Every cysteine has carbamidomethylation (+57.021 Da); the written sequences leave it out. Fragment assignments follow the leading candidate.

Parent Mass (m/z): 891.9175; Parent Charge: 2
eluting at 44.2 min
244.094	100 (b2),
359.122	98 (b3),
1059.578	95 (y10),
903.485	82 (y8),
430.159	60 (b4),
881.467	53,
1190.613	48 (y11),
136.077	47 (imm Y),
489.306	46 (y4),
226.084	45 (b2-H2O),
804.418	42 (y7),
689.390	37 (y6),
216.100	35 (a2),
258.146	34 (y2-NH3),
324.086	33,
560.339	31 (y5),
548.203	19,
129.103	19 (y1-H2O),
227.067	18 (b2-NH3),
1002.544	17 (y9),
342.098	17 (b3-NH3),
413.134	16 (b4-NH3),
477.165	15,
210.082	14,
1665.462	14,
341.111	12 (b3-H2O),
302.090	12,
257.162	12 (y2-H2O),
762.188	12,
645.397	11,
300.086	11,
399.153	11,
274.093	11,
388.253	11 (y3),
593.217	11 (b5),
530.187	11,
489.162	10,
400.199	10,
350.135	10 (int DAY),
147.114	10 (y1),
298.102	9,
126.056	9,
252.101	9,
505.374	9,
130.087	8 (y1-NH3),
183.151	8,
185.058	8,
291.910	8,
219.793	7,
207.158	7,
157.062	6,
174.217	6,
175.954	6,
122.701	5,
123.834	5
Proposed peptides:
1. NEDAYMGVVDEATLQK (prob. 99%)
Molecular formula: C75H119N19O29S | Calculated mass: 1781.8142 Da | Intensity explained: 73% | Cleavages seen: 13 of 15 | Protein match: Izumo sperm-egg fusion protein 1 (IZUMO1, Q8IYV9) | Organism: Homo sapiens | Order taken from the database: N1-E2, L14-Q15

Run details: The sample was taken from Homo sapiens. Fragment ions were generated by HCD.